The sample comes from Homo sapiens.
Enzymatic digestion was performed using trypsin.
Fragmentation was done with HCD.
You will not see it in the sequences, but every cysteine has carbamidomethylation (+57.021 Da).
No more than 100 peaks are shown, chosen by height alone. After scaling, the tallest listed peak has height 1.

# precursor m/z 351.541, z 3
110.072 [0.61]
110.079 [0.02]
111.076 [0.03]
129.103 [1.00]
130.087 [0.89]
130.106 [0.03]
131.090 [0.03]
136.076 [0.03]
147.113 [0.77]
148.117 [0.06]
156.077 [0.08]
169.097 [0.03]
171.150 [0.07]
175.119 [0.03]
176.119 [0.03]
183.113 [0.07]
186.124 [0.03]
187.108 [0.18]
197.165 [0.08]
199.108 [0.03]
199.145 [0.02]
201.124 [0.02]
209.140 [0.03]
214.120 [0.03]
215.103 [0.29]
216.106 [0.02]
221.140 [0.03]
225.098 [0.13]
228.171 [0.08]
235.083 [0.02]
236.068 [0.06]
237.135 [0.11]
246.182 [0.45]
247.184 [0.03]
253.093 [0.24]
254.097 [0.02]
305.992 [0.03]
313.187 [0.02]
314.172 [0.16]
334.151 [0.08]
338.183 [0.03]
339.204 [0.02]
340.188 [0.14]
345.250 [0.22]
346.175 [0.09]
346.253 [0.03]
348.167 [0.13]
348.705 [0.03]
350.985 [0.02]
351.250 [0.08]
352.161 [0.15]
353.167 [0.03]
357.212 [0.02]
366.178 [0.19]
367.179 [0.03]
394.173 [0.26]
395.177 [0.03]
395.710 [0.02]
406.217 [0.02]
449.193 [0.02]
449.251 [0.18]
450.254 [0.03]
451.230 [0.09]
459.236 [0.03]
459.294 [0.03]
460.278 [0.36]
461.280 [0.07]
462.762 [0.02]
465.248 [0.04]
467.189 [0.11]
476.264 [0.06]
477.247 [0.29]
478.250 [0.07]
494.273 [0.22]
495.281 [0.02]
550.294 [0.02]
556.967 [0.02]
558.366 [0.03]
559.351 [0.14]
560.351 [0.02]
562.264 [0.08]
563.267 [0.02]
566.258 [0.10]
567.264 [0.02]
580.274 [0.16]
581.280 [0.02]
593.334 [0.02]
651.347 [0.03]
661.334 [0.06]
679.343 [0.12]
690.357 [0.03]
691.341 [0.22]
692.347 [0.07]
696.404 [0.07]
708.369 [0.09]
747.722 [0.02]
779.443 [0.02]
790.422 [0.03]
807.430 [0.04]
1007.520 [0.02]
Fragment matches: 129.103 -> y1-H2O | 130.087 -> y1-NH3 | 147.113 -> y1 | 110.072 -> imm H | 246.182 -> y2 | 460.278 -> y4 | 215.103 -> int. VN(deam) | 477.247 -> b4-NH3 | 253.093 -> int. DH | 691.341 -> b6-NH3 | 345.250 -> y3 | 494.273 -> b4 | 366.178 -> int. LDH | 187.108 -> int. VN(deam)-CO | 314.172 -> int. VN(deam)V | 352.161 -> int. DHV | 559.351 -> y5 | 340.188 -> b3-NH3 | 225.098 -> int. DH-CO | 467.189 -> int. DHVN(deam) | 237.135 -> int. HV | 708.369 -> b6 | 451.230 -> int. HVN(deam)V | 346.175 -> b6-NH3++ | 228.171 -> y2-H2O | 696.404 -> y6 | 461.280 -> y4 isotope | 692.347 -> b6-NH3 isotope | 171.150 -> int. VV-CO | 478.250 -> b4-NH3 isotope | 476.264 -> b4-H2O | 148.117 -> y1 isotope | 465.248 -> int. LDHV | 807.430 -> b7 | 131.090 -> y1-NH3 isotope | 130.106 -> y1-H2O isotope | 690.357 -> b6-H2O | 247.184 -> y2 isotope | 111.076 -> imm H isotope | 353.167 -> int. DHV isotope | 348.705 -> y6++ | 209.140 -> int. HV-CO | 346.253 -> y3 isotope | 367.179 -> int. LDH isotope | 593.334 -> b5 | 339.204 -> b3-H2O | 199.145 -> int. VV | 560.351 -> y5 isotope | 779.443 -> a7 | 216.106 -> int. VN(deam) isotope | 254.097 -> int. DH isotope | 462.762 -> y8++ | 395.710 -> b7-NH3++ | 357.212 -> b3 | 406.217 -> y7++
Leading candidate: KLDHVN(deam)VVK
Confidence: 0.99
Theoretical neutral mass: 1051.6026 Da
Measured neutral mass: 1051.601 Da
Order not shown by the fragments: none